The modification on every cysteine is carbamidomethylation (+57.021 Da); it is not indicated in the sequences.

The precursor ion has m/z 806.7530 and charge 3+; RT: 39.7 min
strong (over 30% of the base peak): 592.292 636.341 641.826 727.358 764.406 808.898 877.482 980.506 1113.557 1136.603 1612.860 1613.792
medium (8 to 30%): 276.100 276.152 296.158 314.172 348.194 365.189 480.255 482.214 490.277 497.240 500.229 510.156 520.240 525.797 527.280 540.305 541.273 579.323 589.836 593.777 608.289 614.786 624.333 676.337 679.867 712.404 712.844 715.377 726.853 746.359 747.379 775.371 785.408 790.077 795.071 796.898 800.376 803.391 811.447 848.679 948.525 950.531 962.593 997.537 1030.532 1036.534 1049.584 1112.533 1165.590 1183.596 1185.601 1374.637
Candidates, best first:
1. ALELTHSTGAMAVSTAIQGVYAAR, probability 90%
PTMs: none | Monoisotopic mass: 2417.2373 Da | Precursor error: -0.1 ppm | Matched intensity: 41% | Cleavages seen: 11 of 23 | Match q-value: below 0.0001 | Taxon: Caulobacter vibrioides | Measured neutral mass: 2417.237 Da | Residues whose order the peaks leave open: A1-E3, L4-M11, Y21-R24
Peak identities: [(296.158, "b3-H2O"), (314.172, "b3"), (480.255, "y4"), (579.323, "y5"), (592.292, "b12++"), (636.341, "y6"), (641.826, "b13++"), (676.337, "b14-H2O++"), (726.853, "b15-H2O++"), (747.379, "y7-NH3"), (764.406, "y7"), (877.482, "y8"), (948.525, "y9"), (1049.584, "y10"), (1112.533, "b11"), (1113.557, "b23-H2O++"), (1136.603, "y11")]

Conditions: Derived from Caulobacter vibrioides NA1000. Sample conditions: strain: NA1000; material: whole cells. Proteins were digested with trypsin. The instrument used was timsTOF Pro.